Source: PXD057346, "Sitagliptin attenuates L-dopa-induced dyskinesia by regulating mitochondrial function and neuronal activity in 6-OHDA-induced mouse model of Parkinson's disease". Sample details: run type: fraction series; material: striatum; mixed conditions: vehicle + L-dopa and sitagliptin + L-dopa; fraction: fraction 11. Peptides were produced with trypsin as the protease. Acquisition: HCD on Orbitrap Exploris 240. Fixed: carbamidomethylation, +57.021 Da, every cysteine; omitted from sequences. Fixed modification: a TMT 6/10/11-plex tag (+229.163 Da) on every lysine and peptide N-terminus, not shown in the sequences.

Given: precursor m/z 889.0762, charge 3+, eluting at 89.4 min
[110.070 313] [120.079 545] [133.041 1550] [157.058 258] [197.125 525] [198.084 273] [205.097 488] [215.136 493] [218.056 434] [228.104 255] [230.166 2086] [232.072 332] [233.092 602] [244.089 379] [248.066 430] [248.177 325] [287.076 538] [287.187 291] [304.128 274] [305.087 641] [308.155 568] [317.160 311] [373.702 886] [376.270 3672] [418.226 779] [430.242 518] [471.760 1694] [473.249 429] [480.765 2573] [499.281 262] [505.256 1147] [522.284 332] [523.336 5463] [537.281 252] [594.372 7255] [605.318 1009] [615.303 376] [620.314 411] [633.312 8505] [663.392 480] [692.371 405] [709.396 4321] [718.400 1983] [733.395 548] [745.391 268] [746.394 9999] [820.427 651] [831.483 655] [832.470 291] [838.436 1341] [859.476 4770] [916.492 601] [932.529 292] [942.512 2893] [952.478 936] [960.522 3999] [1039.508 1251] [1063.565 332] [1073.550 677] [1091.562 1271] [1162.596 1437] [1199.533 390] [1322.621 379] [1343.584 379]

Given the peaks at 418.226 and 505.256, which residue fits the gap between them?
The spacing comes out at 87.030. That corresponds to serine (S), residue mass 87.032.

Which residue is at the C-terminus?
K (lysine).

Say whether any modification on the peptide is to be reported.
Yes. Modification(s): deamidation on N17.

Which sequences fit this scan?
GMSQLITMACGSCSNEN(+0.98)AFK - 99%

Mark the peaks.
y1 (376.270), y2 (523.336), y3 (594.372), y4 (709.396), y5 (838.436), y6 (952.478), y7 (1039.508), y8 (1199.533), y10 (1343.584), b1 (287.187), b2 (418.226), b3 (505.256), b4 (633.312), b5 (746.394), b6 (859.476), b7 (960.522), b8 (1091.562), b9 (1162.596), b10 (1322.621), y4-17 (692.371), y5-18 (820.427), b4-18 (615.303), b7-18 (942.512), b8-18 (1073.550), a4 (605.318), a5 (718.400), a6 (831.483), a7 (932.529), a8 (1063.565), int. IT-18 (197.125), int. TM-28 (205.097), int. IT (215.136), int. CG (218.056), int. AC (232.072), int. TM (233.092), int. NE (244.089), int. SC (248.066), int. CGS-18 (287.076), int. TMA (304.128), int. CGS (305.087), imm(F) (120.079), imm(C(cam)) (133.041), whole tag (230.166)